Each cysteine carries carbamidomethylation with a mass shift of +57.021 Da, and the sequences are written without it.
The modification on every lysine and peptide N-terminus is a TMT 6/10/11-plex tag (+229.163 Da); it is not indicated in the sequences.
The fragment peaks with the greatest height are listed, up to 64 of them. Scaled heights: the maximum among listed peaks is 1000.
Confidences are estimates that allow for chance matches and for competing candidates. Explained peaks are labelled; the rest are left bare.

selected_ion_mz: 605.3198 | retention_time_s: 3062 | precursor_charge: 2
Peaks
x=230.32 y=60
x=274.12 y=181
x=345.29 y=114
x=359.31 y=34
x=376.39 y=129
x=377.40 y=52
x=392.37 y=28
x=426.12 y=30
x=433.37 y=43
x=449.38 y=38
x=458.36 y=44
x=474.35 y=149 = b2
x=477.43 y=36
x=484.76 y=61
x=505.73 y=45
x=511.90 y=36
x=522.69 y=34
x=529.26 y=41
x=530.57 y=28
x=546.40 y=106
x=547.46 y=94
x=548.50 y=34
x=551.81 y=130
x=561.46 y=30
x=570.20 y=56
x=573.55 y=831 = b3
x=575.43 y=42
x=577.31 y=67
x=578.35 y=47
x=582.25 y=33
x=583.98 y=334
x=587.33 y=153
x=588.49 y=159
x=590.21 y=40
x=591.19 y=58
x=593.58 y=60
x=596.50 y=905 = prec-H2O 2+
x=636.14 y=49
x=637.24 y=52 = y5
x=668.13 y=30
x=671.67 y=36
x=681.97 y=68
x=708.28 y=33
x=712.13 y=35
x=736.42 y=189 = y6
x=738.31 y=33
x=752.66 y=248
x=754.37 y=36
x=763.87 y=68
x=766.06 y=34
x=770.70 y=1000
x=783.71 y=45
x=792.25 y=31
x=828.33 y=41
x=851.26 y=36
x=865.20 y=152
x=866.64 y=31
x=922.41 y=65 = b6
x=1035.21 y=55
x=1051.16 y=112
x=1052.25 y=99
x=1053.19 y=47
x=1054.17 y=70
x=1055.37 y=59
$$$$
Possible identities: {"EDVDYAIR": 0.90, "DEVDYAIR": 0.05}
The peaks leave doubt about the order of one residue pair.
Modified residues: only the fixed ones | Calculated monoisotopic mass: 1208.6240 Da | Share of listed intensity explained: 31% | Bond coverage: 3 of 7 | Measured neutral mass: 1208.625 Da | Order not fixed by the main ion series: E1-D2, D4-A6, I7-R8

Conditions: Sample source (organism): Homo sapiens. The sample: run type: fraction series; material: hiPSC-derived pancreatic endocrine cells and adult pancreatic islets (mixed in TMT pool); extract: basic pH reversed-phase peptide fraction. The peptides result from digestion with trypsin. Data were collected with CID fragmentation on Orbitrap Fusion. The fragment scans are low resolution (about ±0.5 m/z).